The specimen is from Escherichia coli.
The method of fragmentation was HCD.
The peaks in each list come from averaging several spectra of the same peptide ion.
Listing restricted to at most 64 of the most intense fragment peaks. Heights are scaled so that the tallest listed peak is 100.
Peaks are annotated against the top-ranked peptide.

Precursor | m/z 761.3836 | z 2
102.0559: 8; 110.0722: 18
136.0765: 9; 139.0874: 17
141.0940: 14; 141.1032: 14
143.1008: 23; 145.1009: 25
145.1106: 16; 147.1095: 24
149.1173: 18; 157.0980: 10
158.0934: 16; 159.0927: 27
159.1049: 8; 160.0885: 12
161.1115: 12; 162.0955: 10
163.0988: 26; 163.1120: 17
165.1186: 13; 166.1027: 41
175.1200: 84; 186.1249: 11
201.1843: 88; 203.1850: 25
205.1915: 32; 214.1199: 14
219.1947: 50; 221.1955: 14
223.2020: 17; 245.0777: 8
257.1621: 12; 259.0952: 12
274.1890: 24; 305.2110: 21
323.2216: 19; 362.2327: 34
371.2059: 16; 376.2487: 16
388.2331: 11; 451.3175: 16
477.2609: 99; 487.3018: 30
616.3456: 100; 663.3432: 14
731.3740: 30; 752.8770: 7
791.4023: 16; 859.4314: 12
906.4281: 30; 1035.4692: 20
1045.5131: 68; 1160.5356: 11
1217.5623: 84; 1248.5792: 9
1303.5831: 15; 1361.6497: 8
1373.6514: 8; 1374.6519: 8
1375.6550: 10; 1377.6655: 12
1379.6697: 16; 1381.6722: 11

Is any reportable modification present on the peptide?
Yes. Present: an iTRAQ 8-plex tag on the N-terminus and deamidation on N5.

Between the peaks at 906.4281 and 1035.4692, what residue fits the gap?
With a residue mass of 129.0426, glutamate (E) matches the gap of 129.0411.

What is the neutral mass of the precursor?
1520.753 Da, from (m/z − 1.00728) × 2.

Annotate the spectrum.
- 175.1200: y1
- 274.1890: y2
- 388.2331: y3
- 487.3018: y4
- 616.3456: y5
- 731.3740: y6
- 859.4314: y7
- 1045.5131: y8
- 1160.5356: y9
- 362.2327: b1
- 477.2609: b2
- 663.3432: b3
- 791.4023: b4
- 906.4281: b5
- 1035.4692: b6
- 1248.5792: b8
- 158.0934: y1-NH3
- 257.1621: y2-NH3
- 371.2059: y3-NH3
- 752.8770: precursor-NH3(2+)
- 186.1249: internal-VN-CO
- 214.1199: internal-VN
- 245.0777: internal-N[Deamidated]E
- 102.0559: immonium E
- 159.0927: immonium W
- 305.2110: tag ion

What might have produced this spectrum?
* [iTRAQ8plex]-GDWQN[Deamidated]EVNVR (0.99)